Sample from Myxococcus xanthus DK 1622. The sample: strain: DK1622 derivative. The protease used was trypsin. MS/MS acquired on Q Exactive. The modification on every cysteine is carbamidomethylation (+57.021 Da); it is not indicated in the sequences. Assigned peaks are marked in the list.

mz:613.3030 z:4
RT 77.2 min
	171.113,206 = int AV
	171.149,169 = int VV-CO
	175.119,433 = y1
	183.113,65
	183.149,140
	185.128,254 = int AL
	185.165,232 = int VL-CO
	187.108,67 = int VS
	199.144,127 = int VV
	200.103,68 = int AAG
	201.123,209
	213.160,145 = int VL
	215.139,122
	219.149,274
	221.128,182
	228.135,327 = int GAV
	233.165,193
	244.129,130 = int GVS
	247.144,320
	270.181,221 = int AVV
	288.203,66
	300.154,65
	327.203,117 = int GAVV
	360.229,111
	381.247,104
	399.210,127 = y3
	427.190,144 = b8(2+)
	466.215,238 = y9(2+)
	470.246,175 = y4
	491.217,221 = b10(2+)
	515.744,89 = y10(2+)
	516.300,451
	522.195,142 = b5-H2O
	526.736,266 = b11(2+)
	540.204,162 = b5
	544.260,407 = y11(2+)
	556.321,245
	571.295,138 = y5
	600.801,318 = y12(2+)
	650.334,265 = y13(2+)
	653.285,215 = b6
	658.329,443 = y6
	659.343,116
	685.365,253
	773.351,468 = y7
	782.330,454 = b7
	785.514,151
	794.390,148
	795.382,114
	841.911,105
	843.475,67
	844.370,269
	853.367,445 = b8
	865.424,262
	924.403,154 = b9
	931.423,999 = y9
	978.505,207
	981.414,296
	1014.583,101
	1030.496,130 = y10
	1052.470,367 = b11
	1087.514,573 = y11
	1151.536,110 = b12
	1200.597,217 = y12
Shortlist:
* DEHSALEAAGAVVLGVSADSTASHR: high, 99%
Modifications: none
Theoretical neutral mass: 2449.1833 Da
Share of listed intensity explained: 68%
Backbone bonds with an ion: 18 of 24
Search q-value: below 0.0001
Taxon: Myxococcus xanthus
Neutral mass: 2449.183 Da